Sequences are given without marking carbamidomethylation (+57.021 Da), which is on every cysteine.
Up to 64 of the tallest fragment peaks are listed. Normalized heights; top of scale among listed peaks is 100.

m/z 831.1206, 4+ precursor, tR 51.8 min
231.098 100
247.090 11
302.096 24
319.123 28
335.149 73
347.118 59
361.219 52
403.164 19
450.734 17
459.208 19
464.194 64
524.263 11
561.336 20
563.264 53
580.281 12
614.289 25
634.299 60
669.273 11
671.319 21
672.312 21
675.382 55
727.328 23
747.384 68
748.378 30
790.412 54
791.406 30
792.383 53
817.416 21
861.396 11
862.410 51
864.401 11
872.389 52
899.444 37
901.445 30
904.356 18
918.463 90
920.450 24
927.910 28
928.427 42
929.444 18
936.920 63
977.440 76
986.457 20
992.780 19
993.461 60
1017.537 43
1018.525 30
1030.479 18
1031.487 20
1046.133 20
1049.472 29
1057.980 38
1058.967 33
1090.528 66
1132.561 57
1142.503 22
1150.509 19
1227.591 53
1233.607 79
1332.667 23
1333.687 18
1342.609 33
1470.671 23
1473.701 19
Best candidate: WCSEKTETGQELECLQDHLDDLAVECR
ID confidence: confident, 99%
Runners-up: none
Formula: C136H213N39O52S3; Intensity explained: 53%; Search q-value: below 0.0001; Source protein: Golgi apparatus protein 1 (Glg1, Q61543); Position in protein: 642-668; Protein's organism: Mus musculus; Precursor neutral mass: 3320.453 Da
Assignments: TE internal at 231.098; a(2) at 319.123; y(2) at 335.149; b(2) at 347.118; LEC internal at 403.164; y(3) at 464.194; y(4) at 563.264; y(10)++ at 614.289; y(5) at 634.299; y(12)-NH3++ at 727.328; y(6) at 747.384; y(13)++ at 792.383; y(7) at 862.410; y(14)++ at 872.389; b(7)-NH3 at 904.356; y(15)-H2O++ at 927.910; y(15)++ at 936.920; y(8) at 977.440; y(16)++ at 993.461; y(17)-NH3++ at 1049.472; y(17)++ at 1057.980; y(9) at 1090.528; y(19)++ at 1150.509; y(10) at 1227.591; y(11) at 1342.609; y(12) at 1470.671

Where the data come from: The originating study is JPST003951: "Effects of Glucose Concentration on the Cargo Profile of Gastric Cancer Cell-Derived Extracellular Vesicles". The sample was obtained from Mus musculus. Recorded for this sample: strain: GAN-KP gastric cancer cells; material: extracellular vesicles from conditioned medium. Proteolytic enzyme: trypsin. The measurements were made on Q Exactive.